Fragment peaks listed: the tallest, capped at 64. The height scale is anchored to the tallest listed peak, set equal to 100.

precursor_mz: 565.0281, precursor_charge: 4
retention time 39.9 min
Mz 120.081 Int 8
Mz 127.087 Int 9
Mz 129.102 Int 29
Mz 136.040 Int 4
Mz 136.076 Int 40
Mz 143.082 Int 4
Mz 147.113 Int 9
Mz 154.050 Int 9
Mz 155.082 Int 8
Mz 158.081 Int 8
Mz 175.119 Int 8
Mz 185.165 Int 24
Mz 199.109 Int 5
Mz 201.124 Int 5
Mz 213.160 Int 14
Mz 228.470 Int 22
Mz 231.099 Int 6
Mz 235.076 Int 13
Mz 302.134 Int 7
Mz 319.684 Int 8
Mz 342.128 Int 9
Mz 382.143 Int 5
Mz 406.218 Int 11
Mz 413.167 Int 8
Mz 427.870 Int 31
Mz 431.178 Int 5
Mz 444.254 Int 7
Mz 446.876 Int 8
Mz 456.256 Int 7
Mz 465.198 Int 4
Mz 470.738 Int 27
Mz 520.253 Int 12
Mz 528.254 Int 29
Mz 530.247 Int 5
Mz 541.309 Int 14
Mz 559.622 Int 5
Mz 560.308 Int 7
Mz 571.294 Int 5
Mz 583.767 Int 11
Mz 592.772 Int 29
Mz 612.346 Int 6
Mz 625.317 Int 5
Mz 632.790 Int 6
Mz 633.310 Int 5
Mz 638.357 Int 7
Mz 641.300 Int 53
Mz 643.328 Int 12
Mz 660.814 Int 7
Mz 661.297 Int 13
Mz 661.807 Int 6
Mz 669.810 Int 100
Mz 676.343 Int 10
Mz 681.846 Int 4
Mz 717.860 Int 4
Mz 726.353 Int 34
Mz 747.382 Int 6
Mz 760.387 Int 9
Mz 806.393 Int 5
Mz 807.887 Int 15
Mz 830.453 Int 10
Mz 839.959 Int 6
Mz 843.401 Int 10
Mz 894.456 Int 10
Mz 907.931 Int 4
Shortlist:
1. IVETEAYLGPEDEAAHSRGGR (99%)
Mods: none
Theoretical neutral mass: 2256.0771 Da
Precursor error: +2.7 ppm
Share of listed intensity explained: 66%
Bond coverage: 12 of 20
Source protein: DNA-3-methyladenine glycosylase (MPG, P29372)
Protein positions: 121-141
Species: Homo sapiens
Order not shown by the fragments: I1-V2, E3-T4, A14-G20
Fragment assignments: 127.087 int GP-CO, 136.076 immonium Y, 143.082 int AA, 155.082 int GP, 175.119 y1, 185.165 a2, 213.160 b2, 231.099 int ET, 302.134 int TEA, 342.128 int PED, 406.218 y8++, 427.870 y12+++, 431.178 int ETEA, 446.876 y13+++, 465.198 int TEAY, 470.738 y9++, 528.254 y10++, 583.767 y11-H2O++, 592.772 y11++, 625.317 b6-H2O, 632.790 y12-NH3++, 641.300 y12++, 643.328 b6, 661.297 y13-NH3++, 669.810 y13++, 726.353 y14++, 806.393 b7, 807.887 y15++, 843.401 y16++, 907.931 y17++

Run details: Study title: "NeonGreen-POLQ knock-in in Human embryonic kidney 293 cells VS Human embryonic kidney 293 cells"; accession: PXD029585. The sample analysed here came from Homo sapiens. Experimental condition: strain: HEK-293T; material: nuclear extract; extract: mNeonGreen-Trap immunoprecipitation. Proteolysis: trypsin. Fragmentation by HCD; spectra measured on Orbitrap Exploris 480.